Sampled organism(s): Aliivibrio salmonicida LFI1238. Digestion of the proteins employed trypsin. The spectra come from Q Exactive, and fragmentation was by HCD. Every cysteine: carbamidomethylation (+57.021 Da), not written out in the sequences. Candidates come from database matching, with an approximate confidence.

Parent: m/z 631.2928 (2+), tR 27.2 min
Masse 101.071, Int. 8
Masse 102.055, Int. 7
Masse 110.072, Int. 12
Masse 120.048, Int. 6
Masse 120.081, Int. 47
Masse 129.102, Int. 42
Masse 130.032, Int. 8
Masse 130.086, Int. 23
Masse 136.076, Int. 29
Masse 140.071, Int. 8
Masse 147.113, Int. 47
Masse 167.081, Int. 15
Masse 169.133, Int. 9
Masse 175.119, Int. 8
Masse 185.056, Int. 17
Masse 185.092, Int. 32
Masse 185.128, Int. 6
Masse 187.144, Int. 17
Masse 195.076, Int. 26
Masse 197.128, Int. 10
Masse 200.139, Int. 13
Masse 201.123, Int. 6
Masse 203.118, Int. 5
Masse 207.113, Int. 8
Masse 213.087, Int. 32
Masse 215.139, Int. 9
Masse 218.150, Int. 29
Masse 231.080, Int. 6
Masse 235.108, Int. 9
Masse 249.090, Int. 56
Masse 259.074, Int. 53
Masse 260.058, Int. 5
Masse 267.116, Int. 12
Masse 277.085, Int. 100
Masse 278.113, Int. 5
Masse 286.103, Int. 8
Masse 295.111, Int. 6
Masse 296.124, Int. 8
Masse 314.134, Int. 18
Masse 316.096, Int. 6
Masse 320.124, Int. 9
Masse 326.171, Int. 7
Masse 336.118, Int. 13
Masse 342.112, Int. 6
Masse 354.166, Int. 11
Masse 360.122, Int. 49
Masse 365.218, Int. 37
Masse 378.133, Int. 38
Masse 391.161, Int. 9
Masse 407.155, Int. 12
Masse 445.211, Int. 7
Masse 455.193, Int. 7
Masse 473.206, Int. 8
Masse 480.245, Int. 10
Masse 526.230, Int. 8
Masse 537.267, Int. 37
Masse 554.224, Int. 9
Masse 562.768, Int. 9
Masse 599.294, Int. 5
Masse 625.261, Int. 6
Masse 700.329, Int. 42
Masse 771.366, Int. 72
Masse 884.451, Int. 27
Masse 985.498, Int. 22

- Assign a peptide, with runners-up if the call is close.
  M(ox)ETIAYGDFAK
Chance of being right: 0.99

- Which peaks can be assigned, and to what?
  102.06 is immonium E, 120.05 is a1, 120.08 is immonium F, 129.10 is y1-H2O, 130.09 is y1-NH3, 136.08 is immonium Y, 147.11 is y1, 185.13 is int IA, 187.14 is int TI-CO, 197.13 is int TI-H2O, 200.14 is y2-H2O, 201.12 is y2-NH3, 207.11 is int AY-CO, 213.09 is b2-CH4SO, 215.14 is int TI, 218.15 is y2, 235.11 is int AY, 249.09 is a2, 259.07 is b2-H2O, 277.09 is b2, 314.13 is b3-CH4SO, 320.12 is int GDF, 336.12 is int YGD, 360.12 is b3-H2O, 365.22 is y3, 378.13 is b3, 391.16 is int GDFA, 407.16 is int AYGD, 473.21 is b4-H2O, 480.25 is y4, 537.27 is y5, 599.29 is p-CH4SO(2+), 700.33 is y6, 771.37 is y7, 884.45 is y8, 985.50 is y9

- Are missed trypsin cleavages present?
  No, none.

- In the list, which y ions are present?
  y1, y2, y3, y4, y5, y6, y7, y8 and y9.